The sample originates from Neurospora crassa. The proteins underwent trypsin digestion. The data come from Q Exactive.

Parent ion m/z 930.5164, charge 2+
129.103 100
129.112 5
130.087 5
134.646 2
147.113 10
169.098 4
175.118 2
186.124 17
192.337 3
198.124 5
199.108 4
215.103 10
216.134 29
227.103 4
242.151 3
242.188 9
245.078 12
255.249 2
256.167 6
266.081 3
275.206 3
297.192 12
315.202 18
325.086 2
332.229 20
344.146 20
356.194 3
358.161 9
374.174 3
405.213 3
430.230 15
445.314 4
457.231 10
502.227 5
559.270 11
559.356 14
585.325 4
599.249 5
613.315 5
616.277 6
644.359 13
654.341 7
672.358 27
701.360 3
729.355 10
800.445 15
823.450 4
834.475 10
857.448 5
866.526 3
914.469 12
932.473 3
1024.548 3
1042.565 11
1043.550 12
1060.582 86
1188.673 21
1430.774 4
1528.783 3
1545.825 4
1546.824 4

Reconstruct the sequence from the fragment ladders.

The precursor m/z of 930.5164 at charge 2+ translates to a neutral mass of 1859.018 Da.

y series read C-terminus first; origin at water plus a proton (19.018):
y1 147.113: +128.095 = K
y2 275.206: +128.093 = K
y3 332.229: +57.023 = G
y4 445.314: +113.085 = L/I
y5 559.356: +114.042 = N
y7 834.475: +275.119 = a gap (could be F + Q, or K + M(+15.99), in either order)
y9 1060.582: +226.107 = a gap (could be E + P, in either order)
y10 1188.673: +128.091 = K
y(n) 1545.825: +357.152 = an unresolved gap
Interval from the last y ion to the full peptide (MH+): 314.20 = an unresolved gap

b series, N-terminal residue first, counted from a proton (1.007):
b2 216.134: +215.127 = a gap (could be K + S, in either order)
b3 315.202: +99.068 = V
b4 430.230: +115.028 = D
b5 559.270: +129.040 = E
b6 672.358: +113.088 = L/I
b7 800.445: +128.087 = K
b(n) 1528.783: +728.338 = an unresolved gap
From the final b ion to the full peptide (MH+, water subtracted): 313.23 = an unresolved gap

Reading, N- to C-terminus: [215.127 Da]VDELK[226.107 Da][275.119 Da]NLGKK (unresolved stretches are given as masses). L = Leu or Ile.

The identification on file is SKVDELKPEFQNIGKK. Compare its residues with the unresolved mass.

The gap of 215.127 is SK, calculated 215.127.
The gap of 226.107 is PE, calculated 226.095.
The gap of 275.119 is FQ, calculated 275.127.
Total: 1859.015 Da calculated, 1859.018 Da from the precursor.

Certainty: 0.99
What each peak is: 129.10 y1-18; 130.09 y1-17; 147.11 y1; 186.12 int(GK); 198.12 b2-18; 199.11 b2-17; 215.10 int(VD); 216.13 b2; 227.10 int(PE); 242.19 int(LK); 245.08 int(DE); 275.21 y2; 297.19 b3-18; 315.20 b3; 332.23 y3; 344.15 int(VDE); 356.19 int(QNI); 358.16 int(DEL); 430.23 b4; 445.31 y4; 457.23 int(VDEL); 502.23 int(PEFQ); 559.27 b5; 559.36 y5; 644.36 a6; 654.34 b6-18; 672.36 b6; 729.36 int(PEFQNI); 800.45 b7; 834.48 y7; 857.45 b15^2; 1042.57 y9-18; 1043.55 y9-17; 1060.58 y9; 1188.67 y10; 1430.77 y12; 1528.78 b13; 1545.83 y13; 1546.82 y13 13C